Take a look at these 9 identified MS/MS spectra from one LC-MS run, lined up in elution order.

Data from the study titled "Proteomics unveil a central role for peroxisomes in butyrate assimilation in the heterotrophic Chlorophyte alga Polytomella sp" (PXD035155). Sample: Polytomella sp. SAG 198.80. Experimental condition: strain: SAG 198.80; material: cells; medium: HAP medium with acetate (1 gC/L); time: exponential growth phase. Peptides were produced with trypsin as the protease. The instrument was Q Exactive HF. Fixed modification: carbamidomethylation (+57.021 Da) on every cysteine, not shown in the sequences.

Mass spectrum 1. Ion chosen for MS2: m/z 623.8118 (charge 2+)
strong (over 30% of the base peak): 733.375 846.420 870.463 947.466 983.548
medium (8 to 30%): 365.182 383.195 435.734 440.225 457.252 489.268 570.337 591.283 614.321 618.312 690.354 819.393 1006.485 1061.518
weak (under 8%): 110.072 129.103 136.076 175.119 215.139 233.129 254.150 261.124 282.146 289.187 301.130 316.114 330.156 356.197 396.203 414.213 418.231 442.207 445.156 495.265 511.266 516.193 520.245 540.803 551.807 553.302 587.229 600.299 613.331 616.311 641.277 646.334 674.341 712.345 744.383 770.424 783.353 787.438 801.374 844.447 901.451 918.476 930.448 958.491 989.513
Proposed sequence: EGITLDEAEAAK
How sure: 99%
Calculated monoisotopic mass: 1245.6089 Da
Error: +0.1 ppm
Cleavages seen: 6 of 11
Residues the ladder does not order: E1-I3, L5-D6, A10-K12
Peak labels:
129.103	y_1-18
282.146	b_3-18
289.187	y_3
316.114	int DEA
383.195	b_4-18
418.231	y_4
445.156	int DEAE
489.268	y_5
600.299	y_6-18
618.312	y_6
846.420	y_8
930.448	y_9-17
947.466	y_9

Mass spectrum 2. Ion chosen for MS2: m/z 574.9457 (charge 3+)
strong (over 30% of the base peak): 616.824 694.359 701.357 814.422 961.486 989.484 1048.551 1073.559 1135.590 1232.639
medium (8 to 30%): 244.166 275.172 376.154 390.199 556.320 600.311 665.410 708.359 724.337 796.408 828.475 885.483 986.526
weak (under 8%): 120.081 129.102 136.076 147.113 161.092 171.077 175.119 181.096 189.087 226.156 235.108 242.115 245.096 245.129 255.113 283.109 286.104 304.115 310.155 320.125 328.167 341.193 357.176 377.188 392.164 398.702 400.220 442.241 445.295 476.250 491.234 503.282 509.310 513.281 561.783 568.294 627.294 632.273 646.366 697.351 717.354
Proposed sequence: STDFGAASTALTSATHGK
How sure: 99%
Calculated monoisotopic mass: 1721.8220 Da
Error: -3.9 ppm
Cleavages seen: 11 of 17
Residues the ladder does not order: S1-T2, F4-A7, A10-L11, H16-G17
Peak labels:
120.081	Imm-F
129.102	y_1-18
147.113	y_1
161.092	a_2
171.077	b_2-18
189.087	b_2
286.104	b_3-18
304.115	b_3
320.125	int DFG
341.193	y_3
442.241	y_4
513.281	y_5
600.311	y_6
632.273	b_7-18
701.357	y_7
885.483	y_9
986.526	y_10
1073.559	y_11

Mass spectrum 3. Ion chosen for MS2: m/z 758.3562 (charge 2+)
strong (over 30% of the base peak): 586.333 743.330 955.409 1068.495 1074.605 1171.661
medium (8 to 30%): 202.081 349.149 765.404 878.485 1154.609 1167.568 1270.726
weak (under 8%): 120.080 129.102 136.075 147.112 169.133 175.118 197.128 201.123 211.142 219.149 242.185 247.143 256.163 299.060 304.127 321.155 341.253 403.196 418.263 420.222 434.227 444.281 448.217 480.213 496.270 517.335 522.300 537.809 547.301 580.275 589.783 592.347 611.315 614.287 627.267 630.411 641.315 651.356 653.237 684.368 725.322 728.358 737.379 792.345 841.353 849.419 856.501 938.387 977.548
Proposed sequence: SNFVIPDEREFY
How sure: 99%
Calculated monoisotopic mass: 1514.7042 Da
Error: -4.2 ppm
Cleavages seen: 6 of 11
Residues the ladder does not order: S1-N2, P6-D7, R9-Y12
Peak labels:
120.080	Imm-F
136.075	Imm-Y
202.081	b_2
211.142	int IP
219.149	int FV-28
247.143	int FV
321.155	a_3
349.149	b_3
420.222	a_4
448.217	b_4
614.287	y_4
627.267	int PDERE
725.322	y_5-18
743.330	y_5
938.387	y_7-17
955.409	y_7
1068.495	y_8
1167.568	y_9

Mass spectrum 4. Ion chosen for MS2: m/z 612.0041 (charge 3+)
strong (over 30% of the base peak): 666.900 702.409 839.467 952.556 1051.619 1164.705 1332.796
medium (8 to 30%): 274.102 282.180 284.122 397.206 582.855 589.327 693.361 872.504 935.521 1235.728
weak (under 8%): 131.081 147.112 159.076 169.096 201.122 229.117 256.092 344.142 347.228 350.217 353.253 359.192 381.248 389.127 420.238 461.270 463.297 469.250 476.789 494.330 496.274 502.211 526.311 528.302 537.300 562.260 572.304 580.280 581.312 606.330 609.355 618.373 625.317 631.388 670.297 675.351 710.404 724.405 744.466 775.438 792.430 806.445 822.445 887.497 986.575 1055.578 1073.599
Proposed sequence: TGDIDPALVLHLQNSLK
How sure: 99%
Calculated monoisotopic mass: 1832.9996 Da
Error: -5.0 ppm
Cleavages seen: 14 of 16
Residues the ladder does not order: T1-G2, S15-L16
Peak labels:
131.081	a_2
147.112	y_1
159.076	b_2
169.096	int PA
201.122	int SL
229.117	int DI
256.092	b_3-18
274.102	b_3
282.180	int PAL
284.122	int DPA
344.142	int DID
347.228	y_3
350.217	int VLH
381.248	int PALV
397.206	int IDPA
420.238	y_7^2
461.270	y_4
463.297	int LVLH
494.330	int PALVL
502.211	b_5
526.311	y_9^2
572.304	y_5-17
582.855	y_10^2
589.327	y_5
606.330	p-17^3
618.373	y_11^2
631.388	int PALVLH
666.900	y_12^2
670.297	b_7
702.409	y_6
724.405	y_13^2
822.445	y_7-17
839.467	y_7
935.521	y_8-17
952.556	y_8
1051.619	y_9
1164.705	y_10
1235.728	y_11
1332.796	y_12

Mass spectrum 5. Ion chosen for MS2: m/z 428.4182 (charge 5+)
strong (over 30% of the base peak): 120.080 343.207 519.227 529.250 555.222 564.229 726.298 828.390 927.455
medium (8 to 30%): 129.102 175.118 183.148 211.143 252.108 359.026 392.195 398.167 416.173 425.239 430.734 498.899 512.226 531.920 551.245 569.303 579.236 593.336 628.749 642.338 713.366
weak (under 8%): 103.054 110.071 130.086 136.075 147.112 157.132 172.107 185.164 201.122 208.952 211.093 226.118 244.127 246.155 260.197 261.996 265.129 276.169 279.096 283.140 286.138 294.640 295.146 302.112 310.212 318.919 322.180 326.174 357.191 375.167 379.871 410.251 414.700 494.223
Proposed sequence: FGDKDYFKPLVDAIHNMK
How sure: 99%
Calculated monoisotopic mass: 2137.0666 Da
Error: -5.6 ppm
Cleavages seen: 9 of 17
Residues the ladder does not order: F1-Y6, F7-K8, P9-L10, N16-M17
Peak labels:
110.071	Imm-H
120.080	Imm-F
129.102	y_1-18
130.086	y_1-17
136.075	Imm-Y
147.112	y_1
183.148	int PL-28
211.143	int PL
244.127	int DK
252.108	int HN
265.129	y_4^2
276.169	int FK
279.096	int DY
286.138	int VDA
302.112	b_3-18
310.212	int PLV
357.191	y_6^2
375.167	y_3-17
379.871	y_10^3
392.195	y_3
414.700	y_7^2
416.173	int GDKD
425.239	int PLVD
512.226	y_4-17
529.250	y_4
569.303	y_10^2
642.338	y_5
713.366	y_6
726.298	b_6
828.390	y_7
927.455	y_8

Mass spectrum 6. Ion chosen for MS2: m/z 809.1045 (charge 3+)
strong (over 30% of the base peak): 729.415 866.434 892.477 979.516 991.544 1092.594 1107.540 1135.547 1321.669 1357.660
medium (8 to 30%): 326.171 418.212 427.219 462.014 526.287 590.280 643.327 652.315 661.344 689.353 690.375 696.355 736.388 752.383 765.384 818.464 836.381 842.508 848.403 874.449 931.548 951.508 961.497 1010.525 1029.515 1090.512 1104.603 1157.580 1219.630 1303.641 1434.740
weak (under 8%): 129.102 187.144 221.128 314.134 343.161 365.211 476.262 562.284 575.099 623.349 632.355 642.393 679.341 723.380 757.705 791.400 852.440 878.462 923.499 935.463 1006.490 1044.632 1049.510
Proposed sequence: TLTAVHENILNDLVYPSEIVGK
How sure: 90%
Calculated monoisotopic mass: 2424.2900 Da
Error: +0.7 ppm
Cleavages seen: 10 of 21
Residues the ladder does not order: T1-H6, N11-D12, S17-K22
Peak labels:
129.102	y_1-18
187.144	a_2
314.134	int PSE
343.161	int LND
365.211	y_7^2
427.219	int PSEI
526.287	int PSEIV
623.349	b_6
632.355	y_6
661.344	b_12^2
729.415	y_7
752.383	b_7
866.434	b_8
892.477	y_8
961.497	b_9-18
979.516	b_9
991.544	y_9
1092.594	b_10
1303.641	b_12-18
1321.669	b_12
1434.740	b_13

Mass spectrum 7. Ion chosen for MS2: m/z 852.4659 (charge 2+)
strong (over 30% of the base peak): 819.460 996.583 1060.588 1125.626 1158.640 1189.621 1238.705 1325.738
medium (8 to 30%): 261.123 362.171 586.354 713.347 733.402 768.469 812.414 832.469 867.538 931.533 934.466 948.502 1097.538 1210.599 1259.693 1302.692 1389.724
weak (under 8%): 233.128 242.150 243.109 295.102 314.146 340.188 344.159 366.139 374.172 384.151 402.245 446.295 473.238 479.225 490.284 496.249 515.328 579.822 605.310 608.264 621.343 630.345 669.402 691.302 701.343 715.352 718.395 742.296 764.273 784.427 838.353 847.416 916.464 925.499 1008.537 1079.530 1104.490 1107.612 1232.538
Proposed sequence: LAPYTPIEPFEVLSK
How sure: 90%
Calculated monoisotopic mass: 1702.9182 Da
Error: -0.5 ppm
Cleavages seen: 5 of 14
Residues the ladder does not order: L1-Y4, P6-I7, P9-E11, V12-K15
Peak labels:
340.188	int PIE
344.159	int PYT-18
362.171	int PYT
374.172	int EPF
446.295	y_4
473.238	int PFEV
579.822	y_10^2
621.343	y_11-18^2
630.345	y_11^2
713.347	int PIEPFE
819.460	y_7
948.502	y_8
1158.640	y_10
1259.693	y_11

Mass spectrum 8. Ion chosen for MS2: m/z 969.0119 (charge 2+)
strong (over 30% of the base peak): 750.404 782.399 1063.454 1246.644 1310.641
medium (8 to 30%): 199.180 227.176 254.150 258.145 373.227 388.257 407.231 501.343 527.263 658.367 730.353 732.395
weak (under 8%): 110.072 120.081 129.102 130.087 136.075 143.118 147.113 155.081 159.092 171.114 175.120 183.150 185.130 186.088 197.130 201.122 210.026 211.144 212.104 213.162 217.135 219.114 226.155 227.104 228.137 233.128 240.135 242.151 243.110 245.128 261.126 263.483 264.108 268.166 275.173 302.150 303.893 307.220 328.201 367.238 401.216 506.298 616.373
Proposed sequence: LIFPGVGSFGQAM(+15.99)DILQK
How sure: 90%
Calculated monoisotopic mass: 1936.0128 Da
Error: -1.8 ppm
Cleavages seen: 8 of 17
Residues the ladder does not order: P4-V6, G7-M13
Peak labels:
120.081	Imm-F
129.102	y_1-18
130.087	y_1-17
147.113	y_1
199.180	a_2
227.176	b_2
254.150	int PGV
258.145	y_2-17
275.173	y_2
302.150	int FPG
388.257	y_3
501.343	y_4
616.373	y_5
750.404	y_15-64^2
782.399	y_15^2
1246.644	y_12-64
1310.641	y_12

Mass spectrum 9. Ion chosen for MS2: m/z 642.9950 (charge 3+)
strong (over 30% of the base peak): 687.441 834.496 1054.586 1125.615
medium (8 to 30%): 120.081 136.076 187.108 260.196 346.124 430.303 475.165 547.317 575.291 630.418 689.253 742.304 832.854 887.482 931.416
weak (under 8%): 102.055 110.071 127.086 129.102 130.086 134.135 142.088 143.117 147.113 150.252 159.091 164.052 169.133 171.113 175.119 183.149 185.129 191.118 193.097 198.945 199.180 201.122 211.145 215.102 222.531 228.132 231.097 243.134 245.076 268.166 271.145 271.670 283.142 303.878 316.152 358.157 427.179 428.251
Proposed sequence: DVTEDEIAGYFGSIGILK
How sure: 99%
Calculated monoisotopic mass: 1925.9622 Da
Error: +0.5 ppm
Cleavages seen: 11 of 17
Residues the ladder does not order: D1-V2, E4-E6, G9-Y10, S13-I14, G15-I16
Peak labels:
102.055	Imm-E
120.081	Imm-F
129.102	y_1-18
130.086	y_1-17
136.076	Imm-Y
143.117	int IG-28
147.113	y_1
171.113	int IG
185.129	int IA
187.108	a_2
201.122	int VT
215.102	b_2
231.097	int TE
243.134	int EI
245.076	int ED
260.196	y_2
316.152	b_3
346.124	int TED
427.179	b_4-18
430.303	y_4
475.165	int TEDE
630.418	y_6
687.441	y_7
689.253	b_6
834.496	y_8
1054.586	y_10
1125.615	y_11